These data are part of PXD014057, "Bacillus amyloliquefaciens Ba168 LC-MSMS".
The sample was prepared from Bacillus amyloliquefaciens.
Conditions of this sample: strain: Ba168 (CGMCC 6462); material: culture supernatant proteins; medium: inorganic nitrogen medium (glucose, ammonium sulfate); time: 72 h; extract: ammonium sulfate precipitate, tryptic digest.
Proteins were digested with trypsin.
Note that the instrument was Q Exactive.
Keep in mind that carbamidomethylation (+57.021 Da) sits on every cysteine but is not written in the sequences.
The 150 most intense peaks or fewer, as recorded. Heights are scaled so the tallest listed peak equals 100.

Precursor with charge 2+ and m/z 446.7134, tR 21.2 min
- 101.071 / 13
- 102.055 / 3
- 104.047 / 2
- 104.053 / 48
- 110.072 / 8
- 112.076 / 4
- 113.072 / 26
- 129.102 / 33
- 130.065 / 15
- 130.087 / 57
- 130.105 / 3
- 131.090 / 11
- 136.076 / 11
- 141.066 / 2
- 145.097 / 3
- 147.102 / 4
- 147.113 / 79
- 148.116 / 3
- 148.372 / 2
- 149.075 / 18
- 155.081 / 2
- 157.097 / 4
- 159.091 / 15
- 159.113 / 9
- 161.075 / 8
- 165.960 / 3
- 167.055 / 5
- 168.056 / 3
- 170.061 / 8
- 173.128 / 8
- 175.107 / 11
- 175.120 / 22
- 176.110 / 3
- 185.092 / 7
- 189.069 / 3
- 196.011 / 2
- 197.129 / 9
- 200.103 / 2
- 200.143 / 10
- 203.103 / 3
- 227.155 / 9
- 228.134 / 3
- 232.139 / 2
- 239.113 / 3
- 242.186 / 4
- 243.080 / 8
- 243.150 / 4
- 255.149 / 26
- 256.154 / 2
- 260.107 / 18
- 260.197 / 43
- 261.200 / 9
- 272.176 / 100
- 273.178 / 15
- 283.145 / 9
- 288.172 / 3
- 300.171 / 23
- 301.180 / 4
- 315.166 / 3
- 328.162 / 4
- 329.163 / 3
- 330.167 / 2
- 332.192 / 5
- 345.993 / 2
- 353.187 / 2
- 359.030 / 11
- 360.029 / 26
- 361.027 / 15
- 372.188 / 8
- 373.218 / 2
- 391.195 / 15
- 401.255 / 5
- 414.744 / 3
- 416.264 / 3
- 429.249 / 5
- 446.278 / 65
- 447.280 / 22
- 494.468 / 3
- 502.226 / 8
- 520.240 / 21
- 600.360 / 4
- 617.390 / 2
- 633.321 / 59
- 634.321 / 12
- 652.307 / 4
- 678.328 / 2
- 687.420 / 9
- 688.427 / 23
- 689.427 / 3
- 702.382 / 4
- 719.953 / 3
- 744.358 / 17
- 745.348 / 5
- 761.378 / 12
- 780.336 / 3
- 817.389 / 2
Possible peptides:
- MQIETDR, probability 0.95
Mods: none
Error: +0.3 ppm
Matched intensity: 23%
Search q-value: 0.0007
Measured neutral mass: 891.412 Da
Fragment annotation: {"101.071": "Imm-Q", "102.055": "Imm-E", "104.053": "Imm-M", "175.120": "y(1)", "243.080": "b(2)-NH3", "260.107": "b(2)", "372.188": "y(6)-H2O++", "391.195": "y(3)", "502.226": "b(4)", "520.240": "y(4)", "633.321": "y(5)", "634.321": "y(5) isotope", "744.358": "y(6)-NH3", "761.378": "y(6)"}